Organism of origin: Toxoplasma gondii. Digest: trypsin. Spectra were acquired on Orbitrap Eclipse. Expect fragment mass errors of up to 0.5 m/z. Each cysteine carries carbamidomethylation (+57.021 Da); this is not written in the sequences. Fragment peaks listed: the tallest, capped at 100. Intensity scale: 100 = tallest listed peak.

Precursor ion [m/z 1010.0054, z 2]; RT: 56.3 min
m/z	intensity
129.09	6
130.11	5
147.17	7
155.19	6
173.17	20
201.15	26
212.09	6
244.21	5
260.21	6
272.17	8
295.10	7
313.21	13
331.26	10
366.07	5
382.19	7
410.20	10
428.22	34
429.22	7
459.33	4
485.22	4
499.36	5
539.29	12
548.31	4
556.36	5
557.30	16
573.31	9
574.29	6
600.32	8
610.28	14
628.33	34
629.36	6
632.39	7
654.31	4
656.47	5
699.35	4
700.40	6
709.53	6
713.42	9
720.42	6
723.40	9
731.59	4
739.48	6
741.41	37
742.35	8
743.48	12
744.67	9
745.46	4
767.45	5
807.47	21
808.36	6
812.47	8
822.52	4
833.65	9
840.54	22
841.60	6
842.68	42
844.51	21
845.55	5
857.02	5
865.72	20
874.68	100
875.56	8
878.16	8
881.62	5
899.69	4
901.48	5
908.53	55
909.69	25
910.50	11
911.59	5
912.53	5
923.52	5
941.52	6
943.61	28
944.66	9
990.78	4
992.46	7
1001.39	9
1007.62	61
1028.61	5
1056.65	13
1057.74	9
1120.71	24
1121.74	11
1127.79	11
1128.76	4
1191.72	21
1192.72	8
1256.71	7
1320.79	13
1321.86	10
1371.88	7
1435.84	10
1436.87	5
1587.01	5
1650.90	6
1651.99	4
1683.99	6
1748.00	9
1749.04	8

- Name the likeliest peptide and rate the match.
  SLAPGGTDEAIVTSM[Oxidation]NQALK
How sure: 0.99

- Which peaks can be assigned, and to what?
  y1 = 147.17, y2 = 260.21, y3 = 331.26, y4 = 459.33, y5 = 573.31, y6 = 720.42, y7 = 807.47, y8 = 908.53, y9 = 1007.62, y10 = 1120.71, y11 = 1191.72, y12 = 1320.79, y13 = 1435.84, y16 = 1650.90, y17 = 1748.00, y17^2 = 874.68, b2 = 201.15, b3 = 272.17, b8 = 699.35, y1-H2O = 129.09, y3-H2O = 313.21, y17-H2O^2 = 865.72, b10-H2O = 881.62, a2 = 173.17, a3 = 244.21, precursor-H2O^2 = 1001.39, y7+i = 808.36, y8+i = 909.69, y10+i = 1121.74, y11+i = 1192.72, y12+i = 1321.86, y13+i = 1436.87, y16+i = 1651.99, y17+i = 1749.04

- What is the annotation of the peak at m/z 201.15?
  For m/z 201.15, the assignment is b2: the first 2 residues (SL), charge 1+.

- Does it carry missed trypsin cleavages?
  No missed cleavages.